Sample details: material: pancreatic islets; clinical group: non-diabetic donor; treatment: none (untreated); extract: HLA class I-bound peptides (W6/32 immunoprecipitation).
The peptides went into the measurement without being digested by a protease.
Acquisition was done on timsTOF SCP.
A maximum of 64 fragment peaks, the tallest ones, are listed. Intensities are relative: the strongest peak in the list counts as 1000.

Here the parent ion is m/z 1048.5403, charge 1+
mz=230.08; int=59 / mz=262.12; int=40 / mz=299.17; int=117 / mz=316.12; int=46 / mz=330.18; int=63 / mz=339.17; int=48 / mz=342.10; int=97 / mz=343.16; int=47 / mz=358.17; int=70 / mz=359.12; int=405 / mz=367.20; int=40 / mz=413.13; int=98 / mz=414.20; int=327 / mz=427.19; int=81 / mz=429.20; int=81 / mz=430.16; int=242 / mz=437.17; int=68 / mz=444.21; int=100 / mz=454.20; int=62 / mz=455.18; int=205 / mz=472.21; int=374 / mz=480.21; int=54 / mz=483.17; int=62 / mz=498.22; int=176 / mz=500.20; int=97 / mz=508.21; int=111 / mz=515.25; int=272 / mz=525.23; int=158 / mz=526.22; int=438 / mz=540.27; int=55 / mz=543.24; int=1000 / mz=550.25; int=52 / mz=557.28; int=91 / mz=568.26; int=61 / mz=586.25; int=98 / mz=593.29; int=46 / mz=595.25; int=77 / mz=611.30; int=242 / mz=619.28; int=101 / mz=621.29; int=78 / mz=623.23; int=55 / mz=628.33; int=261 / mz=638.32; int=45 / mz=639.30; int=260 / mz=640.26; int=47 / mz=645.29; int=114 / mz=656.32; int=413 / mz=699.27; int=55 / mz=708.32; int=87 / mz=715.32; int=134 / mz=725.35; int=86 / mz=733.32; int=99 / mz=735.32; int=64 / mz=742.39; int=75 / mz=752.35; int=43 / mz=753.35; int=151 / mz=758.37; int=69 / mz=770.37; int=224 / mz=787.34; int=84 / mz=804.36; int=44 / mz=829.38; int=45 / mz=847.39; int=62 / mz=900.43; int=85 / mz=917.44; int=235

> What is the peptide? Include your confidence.
ALNDEINFL (firm, 99%)

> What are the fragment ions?
230.08 = int ND | 262.12 = int NF | 299.17 = b3 | 343.16 = int LND | 358.17 = int DEI | 359.12 = int NDE | 414.20 = b4 | 472.21 = int LNDE | 515.25 = a5 | 525.23 = b5-18 | 526.22 = b5-17 | 543.24 = b5 | 628.33 = a6 | 638.32 = b6-18 | 639.30 = b6-17 | 656.32 = b6 | 752.35 = b7-18 | 753.35 = b7-17 | 770.37 = b7 | 847.39 = y7-17 | 900.43 = b8-17 | 917.44 = b8

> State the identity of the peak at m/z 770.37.
The signal at m/z 770.37 is annotated b7: the first 7 residues (ALNDEIN), charge 1+.

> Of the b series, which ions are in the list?
b3, b4, b5, b6, b7 and b8.

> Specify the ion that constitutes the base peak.
What appears at m/z 543.24 is b5, namely the first 5 residues (ALNDE), charge 1+.